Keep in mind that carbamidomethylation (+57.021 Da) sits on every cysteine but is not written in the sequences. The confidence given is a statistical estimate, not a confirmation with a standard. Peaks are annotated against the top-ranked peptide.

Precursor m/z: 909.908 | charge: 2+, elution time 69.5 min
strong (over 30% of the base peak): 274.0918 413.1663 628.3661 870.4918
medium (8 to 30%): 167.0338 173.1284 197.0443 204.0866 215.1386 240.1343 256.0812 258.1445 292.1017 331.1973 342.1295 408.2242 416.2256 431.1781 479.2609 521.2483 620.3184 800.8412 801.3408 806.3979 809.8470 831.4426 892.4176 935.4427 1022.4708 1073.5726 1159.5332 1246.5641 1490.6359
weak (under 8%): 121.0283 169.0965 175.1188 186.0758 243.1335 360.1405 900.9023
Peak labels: 175.1188 y1+ +R, 521.2483 y4+ +SCV, 620.3184 y5+ +V, 806.3979 y6+ +W, 935.4427 y7+ +E, 1022.4708 y8+ +S, 1159.5332 y9+ +H, 1246.5641 y10+ +S, 1490.6359 y12+ +DE, 809.8470 y13++ +Q, 800.8412 y13-H2O++, 801.3408 y13-NH3++, 173.1284 a2+, 900.9023 parent-H2O++
Suggested sequence: TVQDESHSEWVSCVR
Conf.: 99%
PTMs: only the fixed ones; Share of listed intensity explained: 26%; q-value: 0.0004; Species: Mus musculus; Observed mass: 1817.801 Da; Termini: one end was not made by the enzyme; Order not fixed by the main ion series: T1-V2, D4-E5, S12-V14

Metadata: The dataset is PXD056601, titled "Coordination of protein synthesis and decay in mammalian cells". In terms of species, the sample is from Mus musculus. Digestion of the proteins employed trypsin. The measurements used Orbitrap Exploris 480 as the mass spectrometer and HCD for fragmentation.